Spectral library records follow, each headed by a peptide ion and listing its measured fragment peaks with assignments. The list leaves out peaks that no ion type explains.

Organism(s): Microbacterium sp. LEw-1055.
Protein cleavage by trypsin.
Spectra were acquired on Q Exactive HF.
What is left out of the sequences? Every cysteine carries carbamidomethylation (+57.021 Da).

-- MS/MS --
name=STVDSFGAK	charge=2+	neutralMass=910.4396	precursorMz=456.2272
[72.081, 100] "Imm-V"
[84.081, 23] "Imm-K-17"
[120.081, 16] "Imm-F"
[129.102, 36] "y1-18"
[130.086, 15] "y1-17"
[147.113, 31] "y1"
[161.092, 62] "a2"
[171.076, 19] "b2-18"
[189.086, 23] "b2"
[218.150, 9] "y2"
[270.145, 5] "b3-18"
[275.171, 39] "y3"
[422.238, 8] "y4"
[509.274, 18] "y5"
[624.302, 31] "y6"
[723.370, 17] "y7"
Confidence in the match: 99%

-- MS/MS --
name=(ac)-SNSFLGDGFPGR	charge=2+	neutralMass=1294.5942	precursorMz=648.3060
[120.081, 35] "Imm-F"
[175.119, 43] "y1"
[226.082, 19] "b2-18"
[312.167, 10] "y3-17"
[313.113, 100] "b3-18"
[329.193, 48] "y3"
[331.125, 36] "b3"
[460.183, 13] "b4-18"
[533.281, 66] "y5"
[705.333, 50] "y7"
[818.420, 39] "y8"
Confidence in the match: 99%

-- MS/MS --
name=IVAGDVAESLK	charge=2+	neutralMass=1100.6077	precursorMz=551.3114
[84.081, 3] "Imm-K-17"
[86.097, 100] "Imm-L/I"
[129.103, 2] "y1-18"
[147.113, 10] "y1"
[185.165, 62] "a2"
[213.159, 19] "b2"
[244.092, 3] "internal AGD"
[347.229, 8] "y3"
[476.271, 3] "y4"
[818.423, 4] "y8"
[889.459, 18] "y9"
Confidence in the match: 99%

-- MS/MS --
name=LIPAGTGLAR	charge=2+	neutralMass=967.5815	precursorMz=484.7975
[70.066, 100] "Imm-P"
[86.097, 67] "Imm-L/I"
[141.102, 46] "internal PA-28"
[169.097, 21] "internal PA"
[175.119, 10] "y1"
[199.181, 37] "a2"
[226.117, 5] "internal PAG"
[227.176, 3] "b2"
[416.262, 3] "y4"
[517.305, 2] "y5"
[574.331, 34] "y6"
[645.367, 26] "y7"
[742.420, 22] "y8"
Confidence in the match: 99%

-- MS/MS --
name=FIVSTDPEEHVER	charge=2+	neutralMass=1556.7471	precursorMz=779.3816
[120.081, 68] "Imm-F"
[175.119, 14] "y1"
[187.107, 5] "internal VS"
[233.165, 100] "a2"
[261.159, 53] "b2"
[540.290, 14] "y4"
[895.426, 68] "y7"
[1010.451, 5] "y8"
[1011.449, 5] "y8+i"
[1198.527, 17] "y10"
[1297.590, 15] "y11"
Confidence in the match: 99%